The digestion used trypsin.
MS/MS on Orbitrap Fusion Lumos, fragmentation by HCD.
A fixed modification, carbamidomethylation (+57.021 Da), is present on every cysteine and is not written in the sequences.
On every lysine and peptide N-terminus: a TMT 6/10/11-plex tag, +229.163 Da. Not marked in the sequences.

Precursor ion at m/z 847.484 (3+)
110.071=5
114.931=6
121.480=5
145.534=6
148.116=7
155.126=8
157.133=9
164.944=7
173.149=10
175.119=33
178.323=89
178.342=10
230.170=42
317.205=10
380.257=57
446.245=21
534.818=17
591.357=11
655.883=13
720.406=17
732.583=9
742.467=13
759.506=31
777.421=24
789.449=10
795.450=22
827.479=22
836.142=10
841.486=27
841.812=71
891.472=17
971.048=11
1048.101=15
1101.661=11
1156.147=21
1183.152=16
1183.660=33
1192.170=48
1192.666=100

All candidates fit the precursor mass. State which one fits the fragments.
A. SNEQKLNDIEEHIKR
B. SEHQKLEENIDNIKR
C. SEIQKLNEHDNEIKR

It is B, SEHQKLEENIDNIKR.

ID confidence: confident
Fragment assignments: 110.071 -> immonium H, 175.119 -> y1, 230.170 -> cleaved tag, 317.205 -> b1, 380.257 -> y4²⁺, 446.245 -> b2, 534.818 -> b5²⁺, 591.357 -> b6²⁺, 655.883 -> b7²⁺, 720.406 -> b8²⁺, 742.467 -> y4-NH3, 759.506 -> y4, 777.421 -> b9²⁺, 841.486 -> parent-H2O³⁺, 841.812 -> parent-NH3³⁺, 891.472 -> b11²⁺, 971.048 -> y12-NH3²⁺, 1048.101 -> y13²⁺, 1101.661 -> y7, 1183.660 -> b14²⁺